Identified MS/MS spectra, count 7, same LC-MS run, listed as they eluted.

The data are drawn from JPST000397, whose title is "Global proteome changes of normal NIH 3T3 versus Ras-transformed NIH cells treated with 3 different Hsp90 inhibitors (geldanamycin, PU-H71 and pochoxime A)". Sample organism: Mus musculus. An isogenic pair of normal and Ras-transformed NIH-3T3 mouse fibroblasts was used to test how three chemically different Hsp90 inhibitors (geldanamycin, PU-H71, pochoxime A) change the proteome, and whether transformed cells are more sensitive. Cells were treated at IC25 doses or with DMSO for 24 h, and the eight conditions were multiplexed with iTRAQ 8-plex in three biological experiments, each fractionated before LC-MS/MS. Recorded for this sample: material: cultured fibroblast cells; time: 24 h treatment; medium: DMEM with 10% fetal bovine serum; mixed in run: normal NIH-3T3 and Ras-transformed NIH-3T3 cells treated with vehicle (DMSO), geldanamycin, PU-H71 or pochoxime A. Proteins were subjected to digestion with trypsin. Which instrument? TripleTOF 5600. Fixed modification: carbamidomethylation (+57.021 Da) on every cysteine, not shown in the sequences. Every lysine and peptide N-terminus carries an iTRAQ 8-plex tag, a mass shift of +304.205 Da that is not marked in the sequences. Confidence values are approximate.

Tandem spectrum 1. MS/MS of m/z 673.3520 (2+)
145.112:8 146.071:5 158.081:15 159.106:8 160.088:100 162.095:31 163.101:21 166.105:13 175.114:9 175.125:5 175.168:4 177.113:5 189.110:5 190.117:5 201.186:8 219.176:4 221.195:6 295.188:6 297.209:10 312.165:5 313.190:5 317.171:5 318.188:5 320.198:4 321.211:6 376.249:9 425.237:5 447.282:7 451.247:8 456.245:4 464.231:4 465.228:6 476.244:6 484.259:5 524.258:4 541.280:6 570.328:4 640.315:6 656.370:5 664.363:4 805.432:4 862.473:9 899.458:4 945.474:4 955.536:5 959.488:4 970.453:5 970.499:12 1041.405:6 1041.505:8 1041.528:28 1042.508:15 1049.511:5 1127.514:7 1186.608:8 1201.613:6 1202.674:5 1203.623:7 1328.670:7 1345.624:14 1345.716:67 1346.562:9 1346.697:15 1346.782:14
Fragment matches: 376.249 (b1); 447.282 (b2); 484.259 (y4); 541.280 (y5); 664.363 (parent-H2O 2+); 862.473 (b6); 899.458 (y8)
Possible peptides:
- AAQVMGPPDR - 90%
Protein's organism: Mus musculus

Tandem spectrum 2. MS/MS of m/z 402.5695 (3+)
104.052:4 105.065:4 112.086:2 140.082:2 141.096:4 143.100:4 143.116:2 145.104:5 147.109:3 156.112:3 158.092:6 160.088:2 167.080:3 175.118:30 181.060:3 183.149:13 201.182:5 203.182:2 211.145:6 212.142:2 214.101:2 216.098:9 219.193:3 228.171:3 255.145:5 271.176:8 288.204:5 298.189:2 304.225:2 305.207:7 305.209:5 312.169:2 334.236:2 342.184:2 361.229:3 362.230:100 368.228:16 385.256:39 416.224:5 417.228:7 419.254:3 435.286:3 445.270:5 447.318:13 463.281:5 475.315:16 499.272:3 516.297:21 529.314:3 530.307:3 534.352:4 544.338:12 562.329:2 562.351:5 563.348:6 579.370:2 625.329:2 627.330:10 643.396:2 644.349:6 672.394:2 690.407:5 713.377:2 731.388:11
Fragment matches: 104.052 (immonium M); 112.086 (immonium R-NH3); 158.092 (y1-NH3); 175.118 (y1); 183.149 (int. PL-CO); 211.145 (int. PL); 216.098 (int. SQ); 271.176 (y2-NH3); 288.204 (y2); 334.236 (a1); 342.184 (int. MPL); 362.230 (b1); 368.228 (y3-NH3); 385.256 (y3); 447.318 (a2); 475.315 (b2); 499.272 (y4-NH3); 516.297 (y4); 534.352 (a3); 544.338 (b3-H2O); 562.351 (b3); 627.330 (y5-NH3); 644.349 (y5); 672.394 (b4-H2O); 690.407 (b4); 713.377 (y6-H2O); 731.388 (y6)
Possible peptides:
- GISQMPLR - 99%
Protein's organism: Mus musculus

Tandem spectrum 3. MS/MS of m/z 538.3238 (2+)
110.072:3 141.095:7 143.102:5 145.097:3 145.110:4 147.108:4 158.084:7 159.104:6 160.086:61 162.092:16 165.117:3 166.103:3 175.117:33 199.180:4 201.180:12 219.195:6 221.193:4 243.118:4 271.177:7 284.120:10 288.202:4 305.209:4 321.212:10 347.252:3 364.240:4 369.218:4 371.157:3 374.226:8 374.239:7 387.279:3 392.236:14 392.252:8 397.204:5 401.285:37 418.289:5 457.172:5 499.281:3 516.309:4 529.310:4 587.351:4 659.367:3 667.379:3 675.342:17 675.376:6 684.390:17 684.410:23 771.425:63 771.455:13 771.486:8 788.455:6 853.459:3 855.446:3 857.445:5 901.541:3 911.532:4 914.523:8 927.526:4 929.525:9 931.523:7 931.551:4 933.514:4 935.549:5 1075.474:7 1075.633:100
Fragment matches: 175.117 (y1); 271.177 (y2-NH3); 288.202 (y2); 392.252 (b1); 401.285 (y3); 499.281 (y4-NH3); 516.309 (y4); 529.310 (parent-H2O 2+); 587.351 (y5); 667.379 (y6-NH3); 684.410 (y6); 788.455 (b5); 901.541 (b6); 1075.633 (parent)
Possible peptides:
- SPADLIR - 95%
- SPGELLR - 5%
Protein's organism: Mus musculus

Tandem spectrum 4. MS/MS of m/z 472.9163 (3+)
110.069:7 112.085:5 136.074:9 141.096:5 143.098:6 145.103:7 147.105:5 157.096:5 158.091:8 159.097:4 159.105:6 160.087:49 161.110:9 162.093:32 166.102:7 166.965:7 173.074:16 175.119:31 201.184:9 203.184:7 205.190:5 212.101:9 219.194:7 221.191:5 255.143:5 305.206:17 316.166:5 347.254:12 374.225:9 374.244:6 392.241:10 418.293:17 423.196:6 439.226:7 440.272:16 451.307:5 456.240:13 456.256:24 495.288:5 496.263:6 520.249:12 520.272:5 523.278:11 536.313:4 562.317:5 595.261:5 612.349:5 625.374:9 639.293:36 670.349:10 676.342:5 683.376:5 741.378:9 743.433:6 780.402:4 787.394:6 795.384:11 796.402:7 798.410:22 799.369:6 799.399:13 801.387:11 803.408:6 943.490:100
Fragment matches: 112.085 (immonium R-NH3); 158.091 (y1-NH3); 175.119 (y1); 212.101 (y3 2+); 392.241 (b1); 423.196 (y3); 495.288 (a2); 520.249 (y4); 523.278 (b2); 670.349 (b3); 676.342 (y6); 683.376 (y7-CH4SO); 741.378 (b4); 780.402 (b5-H2O); 798.410 (b5)
Possible peptides:
- SMFAGVPTM(ox)R - 90%
Protein's organism: Mus musculus

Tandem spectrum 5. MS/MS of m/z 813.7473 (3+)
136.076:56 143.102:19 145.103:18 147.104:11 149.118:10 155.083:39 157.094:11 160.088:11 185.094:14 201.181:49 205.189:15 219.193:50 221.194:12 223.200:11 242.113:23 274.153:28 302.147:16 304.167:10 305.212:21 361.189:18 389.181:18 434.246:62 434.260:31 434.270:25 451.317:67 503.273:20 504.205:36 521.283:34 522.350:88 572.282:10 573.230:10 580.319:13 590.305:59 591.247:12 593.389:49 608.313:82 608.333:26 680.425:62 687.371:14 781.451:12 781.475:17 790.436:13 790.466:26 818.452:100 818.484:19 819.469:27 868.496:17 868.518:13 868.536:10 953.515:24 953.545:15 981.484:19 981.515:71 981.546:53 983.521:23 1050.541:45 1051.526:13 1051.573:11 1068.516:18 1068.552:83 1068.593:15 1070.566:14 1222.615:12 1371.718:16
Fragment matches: 136.076 (immonium Y); 155.083 (int. PG); 242.113 (int. SPG); 302.147 (int. PGF); 305.212 (intact tag); 389.181 (int. SPGF); 434.260 (b1); 451.317 (y1); 503.273 (b2-H2O); 504.205 (int. PGFSD); 521.283 (b2); 522.350 (y2); 580.319 (a3); 590.305 (b3-H2O); 593.389 (y3); 608.313 (b3); 680.425 (y4); 687.371 (b4-H2O); 781.475 (y5); 818.452 (b5); 868.496 (y6); 953.515 (a6); 981.515 (b6); 983.521 (y7); 1050.541 (b7-H2O); 1068.552 (b7); 1070.566 (y8); 1222.615 (b9); 1371.718 (y11)
Possible peptides:
- ESSPLYSPGFSDSTSAAK - 99%
Protein's organism: Mus musculus

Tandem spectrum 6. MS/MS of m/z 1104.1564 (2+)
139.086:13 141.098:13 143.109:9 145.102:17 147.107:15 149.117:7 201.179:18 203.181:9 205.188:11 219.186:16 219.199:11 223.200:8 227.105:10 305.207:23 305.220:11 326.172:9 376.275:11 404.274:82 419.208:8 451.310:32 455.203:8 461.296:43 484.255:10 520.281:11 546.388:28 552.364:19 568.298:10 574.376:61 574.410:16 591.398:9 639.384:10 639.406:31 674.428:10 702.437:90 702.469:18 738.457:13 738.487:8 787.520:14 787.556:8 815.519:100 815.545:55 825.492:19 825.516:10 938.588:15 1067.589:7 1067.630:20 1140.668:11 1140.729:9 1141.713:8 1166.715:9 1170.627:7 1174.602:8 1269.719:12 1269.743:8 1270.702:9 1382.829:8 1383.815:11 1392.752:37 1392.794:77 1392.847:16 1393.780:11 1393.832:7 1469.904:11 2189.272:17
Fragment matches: 326.172 (int. PEV); 404.274 (b1); 451.310 (y1); 461.296 (b2); 546.388 (a3); 552.364 (y2); 568.298 (int. PEVEL); 574.376 (b3); 639.406 (y3); 702.437 (b4); 738.457 (y4); 815.519 (b5); 825.492 (y5); 938.588 (y6); 1067.630 (y7); 1140.668 (b8); 1166.715 (y8); 1269.743 (b9); 1382.829 (b10); 1392.794 (y10)
Possible peptides:
- VGIQLPEVELSVSTK - 99%
Protein's organism: Mus musculus

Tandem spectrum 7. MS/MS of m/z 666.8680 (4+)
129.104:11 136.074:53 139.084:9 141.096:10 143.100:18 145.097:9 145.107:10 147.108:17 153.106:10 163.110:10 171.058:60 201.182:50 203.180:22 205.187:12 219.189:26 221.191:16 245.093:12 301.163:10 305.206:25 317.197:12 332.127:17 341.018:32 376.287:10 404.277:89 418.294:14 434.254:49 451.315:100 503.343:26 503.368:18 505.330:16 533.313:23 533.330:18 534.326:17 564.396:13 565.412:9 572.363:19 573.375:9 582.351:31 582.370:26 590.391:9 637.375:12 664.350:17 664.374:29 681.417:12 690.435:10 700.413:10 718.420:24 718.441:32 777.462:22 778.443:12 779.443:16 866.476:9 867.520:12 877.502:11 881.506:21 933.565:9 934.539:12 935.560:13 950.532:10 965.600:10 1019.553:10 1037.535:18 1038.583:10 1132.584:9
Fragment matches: 136.074 (immonium Y); 332.127 (int. SPM(ox)); 376.287 (a1); 404.277 (b1); 451.315 (y1); 503.343 (b2); 572.363 (b3-H2O); 582.351 (y2); 590.391 (b3); 681.417 (y3); 690.435 (a4); 700.413 (b4-H2O); 718.441 (b4); 881.506 (b5); 950.532 (b6-H2O); 1037.535 (b7-H2O)
Possible peptides:
- VVSQYSSLLSPM(ox)SVNAVMK - 90%
Protein's organism: Mus musculus